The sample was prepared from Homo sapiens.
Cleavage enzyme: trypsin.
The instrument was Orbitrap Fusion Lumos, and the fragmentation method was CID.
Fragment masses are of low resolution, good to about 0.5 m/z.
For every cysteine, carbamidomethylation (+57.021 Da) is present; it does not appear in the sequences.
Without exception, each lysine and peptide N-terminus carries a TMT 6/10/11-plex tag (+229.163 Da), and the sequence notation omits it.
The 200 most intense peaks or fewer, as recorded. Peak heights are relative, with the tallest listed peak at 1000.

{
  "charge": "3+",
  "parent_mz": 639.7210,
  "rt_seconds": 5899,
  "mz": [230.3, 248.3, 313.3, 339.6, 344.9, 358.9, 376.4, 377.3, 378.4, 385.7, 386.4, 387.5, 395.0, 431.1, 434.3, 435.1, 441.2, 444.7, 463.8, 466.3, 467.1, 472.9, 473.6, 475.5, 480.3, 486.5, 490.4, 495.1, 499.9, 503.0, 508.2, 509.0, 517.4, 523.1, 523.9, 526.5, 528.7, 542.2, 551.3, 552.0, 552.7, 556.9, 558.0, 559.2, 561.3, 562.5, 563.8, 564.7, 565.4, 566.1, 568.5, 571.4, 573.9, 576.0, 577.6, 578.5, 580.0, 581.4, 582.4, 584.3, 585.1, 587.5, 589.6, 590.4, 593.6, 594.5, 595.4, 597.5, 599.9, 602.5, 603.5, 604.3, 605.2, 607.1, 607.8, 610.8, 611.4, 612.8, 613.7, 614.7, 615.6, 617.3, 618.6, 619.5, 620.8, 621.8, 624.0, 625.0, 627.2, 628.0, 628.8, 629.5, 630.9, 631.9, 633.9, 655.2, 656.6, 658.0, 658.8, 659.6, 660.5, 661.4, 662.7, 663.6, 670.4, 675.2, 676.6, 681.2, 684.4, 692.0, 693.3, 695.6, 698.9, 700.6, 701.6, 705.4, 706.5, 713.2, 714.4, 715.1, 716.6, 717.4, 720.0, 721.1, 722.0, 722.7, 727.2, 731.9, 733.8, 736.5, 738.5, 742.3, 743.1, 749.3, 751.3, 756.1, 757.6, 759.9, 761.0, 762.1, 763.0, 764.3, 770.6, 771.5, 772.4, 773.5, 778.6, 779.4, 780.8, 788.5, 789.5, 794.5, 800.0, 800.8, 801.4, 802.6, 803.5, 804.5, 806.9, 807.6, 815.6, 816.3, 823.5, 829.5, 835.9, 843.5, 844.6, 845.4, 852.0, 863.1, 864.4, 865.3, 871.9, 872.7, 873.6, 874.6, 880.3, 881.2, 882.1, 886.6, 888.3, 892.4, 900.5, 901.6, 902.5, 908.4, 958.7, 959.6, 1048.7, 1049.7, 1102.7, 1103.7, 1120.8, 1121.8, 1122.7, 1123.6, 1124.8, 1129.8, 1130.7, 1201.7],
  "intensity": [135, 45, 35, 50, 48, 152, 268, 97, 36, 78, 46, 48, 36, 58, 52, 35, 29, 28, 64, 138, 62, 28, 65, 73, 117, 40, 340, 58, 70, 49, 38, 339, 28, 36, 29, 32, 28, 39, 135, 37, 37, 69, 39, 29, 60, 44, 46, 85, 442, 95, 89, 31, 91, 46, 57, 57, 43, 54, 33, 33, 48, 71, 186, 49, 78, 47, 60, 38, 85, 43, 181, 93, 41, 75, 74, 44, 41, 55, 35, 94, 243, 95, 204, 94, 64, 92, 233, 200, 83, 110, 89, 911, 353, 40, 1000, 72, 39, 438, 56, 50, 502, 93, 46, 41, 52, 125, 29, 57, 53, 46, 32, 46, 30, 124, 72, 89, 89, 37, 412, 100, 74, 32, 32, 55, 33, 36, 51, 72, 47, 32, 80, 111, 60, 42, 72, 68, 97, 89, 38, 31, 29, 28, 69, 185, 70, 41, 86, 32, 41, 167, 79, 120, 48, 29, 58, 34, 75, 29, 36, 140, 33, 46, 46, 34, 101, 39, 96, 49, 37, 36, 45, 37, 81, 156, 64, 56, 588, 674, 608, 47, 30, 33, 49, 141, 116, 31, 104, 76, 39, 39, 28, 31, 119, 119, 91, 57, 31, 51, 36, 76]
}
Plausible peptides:
1. KEGWGLQGLNK 99%
Modifications: only the fixed ones; Monoisotopic mass: 1916.1452 Da; Mass error: -2.1 ppm; Explained intensity: 32%; Bond coverage: 9 of 10; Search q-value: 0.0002; Protein match: Mitochondrial 2-oxodicarboxylate carrier (SLC25A21, Q9BQT8); Order taken from the database: G3-W4
Fragment annotation: 358.9: b2^2, 376.4: y1, 377.3: y1+i, 490.4: y2, 509.0: b5^2, 565.4: b6^2, 587.5: b1, 603.5: y3, 629.5: b7^2, 633.9: prec-H2O^3, 658.0: b8^2, 660.5: y4, 661.4: y4+i, 714.4: b9^2, 716.6: b2, 771.5: b10^2, 788.5: y5, 789.5: y5+i, 901.6: y6, 958.7: y7, 1129.8: b6, 1130.7: b6+i